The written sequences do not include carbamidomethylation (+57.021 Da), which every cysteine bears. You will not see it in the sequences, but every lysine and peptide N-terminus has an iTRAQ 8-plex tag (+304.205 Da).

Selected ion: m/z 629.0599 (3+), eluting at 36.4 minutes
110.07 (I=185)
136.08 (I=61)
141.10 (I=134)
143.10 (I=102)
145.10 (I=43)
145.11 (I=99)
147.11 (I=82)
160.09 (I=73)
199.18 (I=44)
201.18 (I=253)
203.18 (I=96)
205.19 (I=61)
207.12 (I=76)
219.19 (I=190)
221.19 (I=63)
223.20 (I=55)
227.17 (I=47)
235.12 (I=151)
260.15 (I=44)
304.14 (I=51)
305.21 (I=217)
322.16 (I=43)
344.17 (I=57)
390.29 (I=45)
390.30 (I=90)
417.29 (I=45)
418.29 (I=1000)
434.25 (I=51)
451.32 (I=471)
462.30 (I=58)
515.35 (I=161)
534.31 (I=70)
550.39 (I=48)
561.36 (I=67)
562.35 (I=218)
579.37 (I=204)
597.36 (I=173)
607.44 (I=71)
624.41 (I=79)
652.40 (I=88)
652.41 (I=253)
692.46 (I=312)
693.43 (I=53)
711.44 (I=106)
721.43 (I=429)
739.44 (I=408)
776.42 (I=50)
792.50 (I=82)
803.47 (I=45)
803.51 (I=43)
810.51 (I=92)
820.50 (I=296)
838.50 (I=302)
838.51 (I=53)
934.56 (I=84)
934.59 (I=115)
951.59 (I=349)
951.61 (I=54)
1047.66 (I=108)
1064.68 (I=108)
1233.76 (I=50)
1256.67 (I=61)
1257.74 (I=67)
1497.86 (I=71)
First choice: LPHSVLLEIQK
Confidence: 0.99
Modified residues: only the fixed ones; Calculated monoisotopic mass: 1884.1658 Da; Explained intensity: 67%; Bonds covered: 10 of 10; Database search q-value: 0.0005; Protein: Phosphoserine aminotransferase (Psat1, Q99K85); Species: Mus musculus
Annotation: 451.32 -> y1; 579.37 -> y2; 692.46 -> y3; 934.59 -> y5; 1047.66 -> y6; 1233.76 -> y8; 418.29 -> b1; 515.35 -> b2; 652.41 -> b3; 739.44 -> b4; 838.51 -> b5; 951.59 -> b6; 1064.68 -> b7; 597.36 -> b8++; 561.36 -> y2-H2O; 562.35 -> y2-NH3; 803.51 -> y4-H2O; 721.43 -> b4-H2O; 820.50 -> b5-H2O; 390.30 -> a1; 624.41 -> a3; 711.44 -> a4; 199.18 -> internal-LL-CO; 207.12 -> internal-PH-CO; 227.17 -> internal-LL; 235.12 -> internal-PH; 534.31 -> internal-PHSVL; 110.07 -> immonium H; 305.21 -> cleaved tag

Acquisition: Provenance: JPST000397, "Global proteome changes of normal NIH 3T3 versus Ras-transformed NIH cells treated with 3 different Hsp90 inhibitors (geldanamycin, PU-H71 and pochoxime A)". The sample material stems from Mus musculus. Conditions of this sample: material: cultured fibroblast cells; time: 24 h treatment; medium: DMEM with 10% fetal bovine serum; mixed in run: normal NIH-3T3 and Ras-transformed NIH-3T3 cells treated with vehicle (DMSO), geldanamycin, PU-H71 or pochoxime A. The digestion used trypsin. Instrument of acquisition: TripleTOF 5600.